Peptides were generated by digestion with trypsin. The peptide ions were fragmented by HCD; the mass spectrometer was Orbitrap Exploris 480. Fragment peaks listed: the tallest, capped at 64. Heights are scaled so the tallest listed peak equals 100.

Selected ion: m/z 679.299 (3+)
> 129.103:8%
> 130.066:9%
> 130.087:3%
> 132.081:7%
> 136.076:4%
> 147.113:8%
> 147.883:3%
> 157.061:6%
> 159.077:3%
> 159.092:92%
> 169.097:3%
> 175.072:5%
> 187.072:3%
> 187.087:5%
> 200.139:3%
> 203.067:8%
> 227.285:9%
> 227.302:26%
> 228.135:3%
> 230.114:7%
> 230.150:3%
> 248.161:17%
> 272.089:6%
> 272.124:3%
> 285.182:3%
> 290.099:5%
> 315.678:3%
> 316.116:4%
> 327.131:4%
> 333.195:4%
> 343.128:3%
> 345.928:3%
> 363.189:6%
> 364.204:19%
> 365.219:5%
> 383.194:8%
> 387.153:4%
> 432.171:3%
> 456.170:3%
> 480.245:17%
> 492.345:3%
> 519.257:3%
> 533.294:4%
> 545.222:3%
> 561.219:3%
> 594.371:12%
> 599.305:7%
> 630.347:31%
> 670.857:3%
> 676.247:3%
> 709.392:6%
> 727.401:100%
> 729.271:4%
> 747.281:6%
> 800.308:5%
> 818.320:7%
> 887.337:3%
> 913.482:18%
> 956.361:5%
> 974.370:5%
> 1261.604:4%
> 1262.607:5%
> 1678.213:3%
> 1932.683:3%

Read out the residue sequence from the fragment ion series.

For the precursor at m/z 679.299 in charge state 3+, the neutral mass is 2034.875 Da.

y series | from C-terminus | start H2O + H+ (19.018):
y1 147.113: +128.095 = K
y2 248.161: +101.048 = T
y3 363.189: +115.028 = D
y5 533.294: +170.105 = a gap consistent with A + V, or G + L/I
y6 630.347: +97.053 = P
y7 727.401: +97.054 = P
y8 913.482: +186.081 = W
From the final y ion to the whole peptide (MH+): 1122.40 = residues not identified by this step

b ladder, starting at 1.007 for a proton, read from the N-terminus:
b2 203.067: +202.060 = a gap consistent with A + M, or D + S
b3 290.099: +87.032 = S
b5 432.171: +142.072 = maybe A + A
b6 561.219: +129.048 = E
b7 676.247: +115.028 = D
b8 747.281: +71.034 = A
b9 818.320: +71.039 = A

The complement of y 913.482 lies 305.09 from b 818.320: a gap consistent with C(+45.99) + R

Putting the steps together: [202.060 Da]S[142.072 Da]EDAA[305.09 Da]WPP[170.105 Da]DTK. This is not a full sequence.

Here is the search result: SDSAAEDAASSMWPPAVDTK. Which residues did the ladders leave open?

202.060 Da is SD, whose residues add up to 202.059.
142.072 Da is AA, whose residues add up to 142.074.
305.09 Da is SSM, whose residues add up to 305.105.
170.105 Da is AV, whose residues add up to 170.106.
The peptide's calculated mass is 2034.884 Da.

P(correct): 0.99
Annotation:
147.113 → y_1
248.161 → y_2
363.189 → y_3
533.294 → y_5
630.347 → y_6
315.678 → y_6 2+
727.401 → y_7
364.204 → y_7 2+
913.482 → y_8
203.067 → b_2
290.099 → b_3
432.171 → b_5
561.219 → b_6
676.247 → b_7
747.281 → b_8
818.320 → b_9
129.103 → y_1-H2O
130.087 → y_1-NH3
230.150 → y_2-H2O
709.392 → y_7-H2O
272.089 → b_3-H2O
343.128 → b_4-H2O
729.271 → b_8-H2O
800.308 → b_9-H2O
887.337 → b_10-H2O
974.370 → b_11-H2O
175.072 → a_2
159.077 → int(SA)
169.097 → int(PA)
187.072 → int(DA)
230.114 → int(SAA)
272.124 → int(AAE)
316.116 → int(AED)
365.219 → int(PPAV)
383.194 → int(PAVD)
387.153 → int(AAED)
480.245 → int(PPAVD)
159.092 → Imm-W